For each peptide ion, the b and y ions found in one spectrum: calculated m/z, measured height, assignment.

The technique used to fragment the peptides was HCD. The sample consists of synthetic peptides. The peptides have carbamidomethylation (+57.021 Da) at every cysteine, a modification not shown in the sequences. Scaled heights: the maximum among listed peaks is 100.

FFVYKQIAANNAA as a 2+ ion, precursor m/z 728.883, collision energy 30
mz=1182.631 rel=9 id=b(10)
mz=1162.621 rel=9 id=y(11)
mz=1068.588 rel=14 id=b(9)
mz=1063.553 rel=14 id=y(10)
mz=997.551 rel=21 id=b(8)
mz=926.513 rel=24 id=b(7)
mz=900.490 rel=8 id=y(9)
mz=813.429 rel=19 id=b(6)
mz=685.371 rel=6 id=b(5)
mz=684.359 rel=15 id=b(12)^2
mz=648.840 rel=25 id=b(11)^2
mz=591.819 rel=7 id=b(10)^2
mz=557.276 rel=7 id=b(4)
mz=394.213 rel=34 id=b(3)
mz=295.144 rel=100 id=b(2)
mz=275.135 rel=8 id=y(3)
mz=161.092 rel=9 id=y(2)

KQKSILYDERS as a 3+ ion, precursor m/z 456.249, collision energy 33
mz=982.484 rel=3 id=y(8)
mz=895.452 rel=2 id=y(7)
mz=782.368 rel=24 id=y(6)
mz=698.456 rel=6 id=b(6)
mz=669.284 rel=100 id=y(5)
mz=585.372 rel=16 id=b(5)
mz=555.793 rel=3 id=y(9)^2
mz=506.221 rel=73 id=y(4)
mz=488.777 rel=2 id=b(8)^2
mz=472.288 rel=4 id=b(4)
mz=391.688 rel=3 id=y(6)^2
mz=391.194 rel=85 id=y(3)
mz=385.256 rel=5 id=b(3)
mz=349.732 rel=4 id=b(6)^2
mz=335.146 rel=8 id=y(5)^2
mz=293.190 rel=5 id=b(5)^2
mz=262.151 rel=6 id=y(2)
mz=257.161 rel=5 id=b(2)

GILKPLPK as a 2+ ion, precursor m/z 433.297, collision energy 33
mz=695.481 rel=45 id=y(6)
mz=622.429 rel=25 id=b(6)
mz=582.397 rel=33 id=y(5)
mz=509.345 rel=7 id=b(5)
mz=454.302 rel=70 id=y(4)
mz=412.292 rel=2 id=b(4)
mz=404.786 rel=2 id=y(7)^2
mz=357.250 rel=6 id=y(3)
mz=348.244 rel=6 id=y(6)^2
mz=291.702 rel=1 id=y(5)^2
mz=284.197 rel=5 id=b(3)
mz=244.166 rel=100 id=y(2)
mz=171.113 rel=21 id=b(2)
mz=147.113 rel=16 id=y(1)

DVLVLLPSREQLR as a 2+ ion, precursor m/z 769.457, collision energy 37
mz=1363.794 rel=3 id=b(12)
mz=1250.710 rel=3 id=b(11)
mz=1210.727 rel=4 id=y(10)
mz=1122.652 rel=3 id=b(10)
mz=1111.658 rel=9 id=y(9)
mz=998.574 rel=7 id=y(8)
mz=885.490 rel=21 id=y(7)
mz=788.437 rel=1 id=y(6)
mz=711.943 rel=46 id=y(12)^2
mz=662.409 rel=13 id=y(11)^2
mz=653.423 rel=1 id=b(6)
mz=605.867 rel=8 id=y(10)^2
mz=556.333 rel=6 id=y(9)^2
mz=545.304 rel=5 id=y(4)
mz=540.339 rel=10 id=b(5)
mz=499.791 rel=6 id=y(8)^2
mz=443.249 rel=9 id=y(7)^2
mz=427.255 rel=50 id=b(4)
mz=416.262 rel=13 id=y(3)
mz=328.187 rel=100 id=b(3)
mz=288.203 rel=3 id=y(2)
mz=215.103 rel=68 id=b(2)
mz=175.119 rel=37 id=y(1)

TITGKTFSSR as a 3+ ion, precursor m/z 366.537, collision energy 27
mz=883.463 rel=1 id=y(8)
mz=782.416 rel=8 id=y(7)
mz=725.394 rel=9 id=y(6)
mz=597.299 rel=84 id=y(5)
mz=498.777 rel=6 id=y(9)^2
mz=496.251 rel=33 id=y(4)
mz=442.235 rel=100 id=y(8)^2
mz=391.711 rel=25 id=y(7)^2
mz=363.201 rel=19 id=y(6)^2
mz=349.183 rel=17 id=y(3)
mz=262.151 rel=6 id=y(2)
mz=215.139 rel=14 id=b(2)
mz=175.119 rel=11 id=y(1)

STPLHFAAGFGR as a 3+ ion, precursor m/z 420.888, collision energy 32
mz=975.516 rel=4 id=y(9)
mz=862.432 rel=26 id=y(8)
mz=725.373 rel=100 id=y(7)
mz=587.312 rel=2 id=y(11)^2
mz=578.305 rel=83 id=y(6)
mz=536.788 rel=17 id=y(10)^2
mz=507.267 rel=71 id=y(5)
mz=488.262 rel=9 id=y(9)^2
mz=436.230 rel=46 id=y(4)
mz=431.720 rel=75 id=y(8)^2
mz=379.209 rel=9 id=y(3)
mz=363.190 rel=4 id=y(7)^2
mz=289.656 rel=1 id=y(6)^2
mz=286.140 rel=2 id=b(3)
mz=232.140 rel=12 id=y(2)
mz=189.087 rel=32 id=b(2)
mz=175.119 rel=15 id=y(1)

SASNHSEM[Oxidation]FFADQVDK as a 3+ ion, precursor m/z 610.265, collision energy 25
mz=1332.578 rel=1 id=y(11)
mz=1154.457 rel=3 id=b(10)
mz=1116.503 rel=1 id=y(9)
mz=1007.389 rel=26 id=b(9)
mz=969.468 rel=18 id=y(8)
mz=871.378 rel=5 id=y(15)^2
mz=860.320 rel=25 id=b(8)
mz=835.859 rel=60 id=y(14)^2
mz=822.399 rel=43 id=y(7)
mz=792.343 rel=3 id=y(13)^2
mz=784.328 rel=1 id=b(14)^2
mz=735.322 rel=5 id=y(12)^2
mz=734.794 rel=2 id=b(13)^2
mz=713.285 rel=11 id=b(7)
mz=675.331 rel=100 id=y(6)
mz=670.764 rel=2 id=b(12)^2
mz=613.251 rel=5 id=b(11)^2
mz=604.294 rel=28 id=y(5)
mz=584.242 rel=2 id=b(6)
mz=577.732 rel=13 id=b(10)^2
mz=558.755 rel=6 id=y(9)^2
mz=504.198 rel=26 id=b(9)^2
mz=497.210 rel=2 id=b(5)
mz=489.267 rel=10 id=y(4)
mz=485.237 rel=6 id=y(8)^2
mz=430.664 rel=31 id=b(8)^2
mz=411.703 rel=13 id=y(7)^2
mz=361.208 rel=5 id=y(3)
mz=357.146 rel=3 id=b(7)^2
mz=338.169 rel=3 id=y(6)^2
mz=262.140 rel=9 id=y(2)
mz=246.108 rel=1 id=b(3)
mz=159.076 rel=24 id=b(2)
mz=147.113 rel=5 id=y(1)

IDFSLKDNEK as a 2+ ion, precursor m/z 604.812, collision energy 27
mz=1095.532 rel=14 id=y(9)
mz=1062.510 rel=7 id=b(9)
mz=980.505 rel=23 id=y(8)
mz=933.468 rel=2 id=b(8)
mz=833.436 rel=26 id=y(7)
mz=819.425 rel=7 id=b(7)
mz=746.404 rel=13 id=y(6)
mz=633.320 rel=19 id=y(5)
mz=576.303 rel=3 id=b(5)
mz=548.269 rel=53 id=y(9)^2
mz=505.225 rel=11 id=y(4)
mz=490.756 rel=100 id=y(8)^2
mz=463.219 rel=6 id=b(4)
mz=417.222 rel=7 id=y(7)^2
mz=390.198 rel=11 id=y(3)
mz=376.187 rel=7 id=b(3)
mz=373.706 rel=1 id=y(6)^2
mz=276.155 rel=2 id=y(2)
mz=229.118 rel=25 id=b(2)
mz=147.113 rel=10 id=y(1)

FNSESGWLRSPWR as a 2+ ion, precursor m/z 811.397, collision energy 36
mz=1447.675 rel=7 id=b(12)
mz=1164.543 rel=8 id=b(10)
mz=1144.601 rel=2 id=y(9)
mz=1077.511 rel=14 id=b(9)
mz=814.468 rel=3 id=y(6)
mz=808.326 rel=2 id=b(7)
mz=737.863 rel=11 id=y(12)^2
mz=680.841 rel=11 id=y(11)^2
mz=637.325 rel=7 id=y(10)^2
mz=572.804 rel=69 id=y(9)^2
mz=545.283 rel=59 id=y(4)
mz=529.288 rel=8 id=y(8)^2
mz=500.777 rel=3 id=y(7)^2
mz=458.251 rel=38 id=y(3)
mz=407.738 rel=4 id=y(6)^2
mz=361.198 rel=7 id=y(2)
mz=349.151 rel=15 id=b(3)
mz=262.119 rel=63 id=b(2)
mz=175.119 rel=100 id=y(1)

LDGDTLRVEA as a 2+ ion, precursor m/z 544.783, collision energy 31
mz=999.511 rel=1 id=b(9)
mz=975.474 rel=68 id=y(9)
mz=870.468 rel=6 id=b(8)
mz=860.447 rel=100 id=y(8)
mz=803.426 rel=11 id=y(7)
mz=771.400 rel=14 id=b(7)
mz=688.399 rel=36 id=y(6)
mz=587.351 rel=16 id=y(5)
mz=502.214 rel=3 id=b(5)
mz=500.259 rel=3 id=b(9)^2
mz=474.267 rel=15 id=y(4)
mz=435.738 rel=2 id=b(8)^2
mz=401.167 rel=8 id=b(4)
mz=386.203 rel=3 id=b(7)^2
mz=318.166 rel=2 id=y(3)
mz=286.140 rel=7 id=b(3)
mz=229.118 rel=68 id=b(2)
mz=219.098 rel=2 id=y(2)

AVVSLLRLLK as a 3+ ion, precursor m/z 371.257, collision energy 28
mz=941.651 rel=2 id=y(8)
mz=852.567 rel=2 id=b(8)
mz=842.582 rel=100 id=y(7)
mz=755.550 rel=44 id=y(6)
mz=642.466 rel=42 id=y(5)
mz=529.382 rel=10 id=y(4)
mz=520.863 rel=5 id=y(9)^2
mz=471.329 rel=85 id=y(8)^2
mz=421.795 rel=67 id=y(7)^2
mz=378.279 rel=18 id=y(6)^2
mz=373.281 rel=2 id=y(3)
mz=321.737 rel=2 id=y(5)^2
mz=260.197 rel=5 id=y(2)
mz=171.113 rel=37 id=b(2)
mz=147.113 rel=23 id=y(1)

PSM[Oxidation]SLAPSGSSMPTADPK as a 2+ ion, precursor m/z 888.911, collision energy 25
mz=1533.656 rel=25 id=b(16)
mz=1445.694 rel=5 id=y(15)
mz=1358.662 rel=4 id=y(14)
mz=1245.578 rel=31 id=y(13)
mz=1174.541 rel=100 id=y(12)
mz=1149.491 rel=5 id=b(12)
mz=1077.488 rel=3 id=y(11)
mz=990.456 rel=4 id=y(10)
mz=933.435 rel=2 id=y(9)
mz=846.403 rel=2 id=y(8)
mz=796.868 rel=2 id=y(16)^2
mz=787.365 rel=1 id=b(8)
mz=759.371 rel=2 id=y(7)
mz=700.333 rel=1 id=b(7)
mz=628.330 rel=12 id=y(6)
mz=603.281 rel=36 id=b(6)
mz=532.244 rel=15 id=b(5)
mz=419.159 rel=6 id=b(4)
mz=359.193 rel=2 id=y(3)
mz=332.127 rel=7 id=b(3)
mz=244.166 rel=42 id=y(2)

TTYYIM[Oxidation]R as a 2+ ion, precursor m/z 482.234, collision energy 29
mz=862.413 rel=8 id=y(6)
mz=761.365 rel=100 id=y(5)
mz=598.302 rel=77 id=y(4)
mz=435.238 rel=37 id=y(3)
mz=381.186 rel=8 id=y(5)^2
mz=366.166 rel=3 id=b(3)
mz=322.154 rel=8 id=y(2)
mz=299.655 rel=2 id=y(4)^2
mz=203.103 rel=43 id=b(2)

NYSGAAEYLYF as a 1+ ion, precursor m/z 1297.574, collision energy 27
mz=1132.495 rel=24 id=b(10)
mz=1020.467 rel=3 id=y(9)
mz=969.431 rel=89 id=b(9)
mz=856.347 rel=100 id=b(8)
mz=693.284 rel=84 id=b(7)
mz=605.297 rel=19 id=y(4)
mz=564.241 rel=39 id=b(6)
mz=493.204 rel=34 id=b(5)
mz=442.234 rel=4 id=y(3)
mz=422.167 rel=7 id=b(4)
mz=365.146 rel=8 id=b(3)
mz=329.150 rel=27 id=y(2)
mz=278.114 rel=25 id=b(2)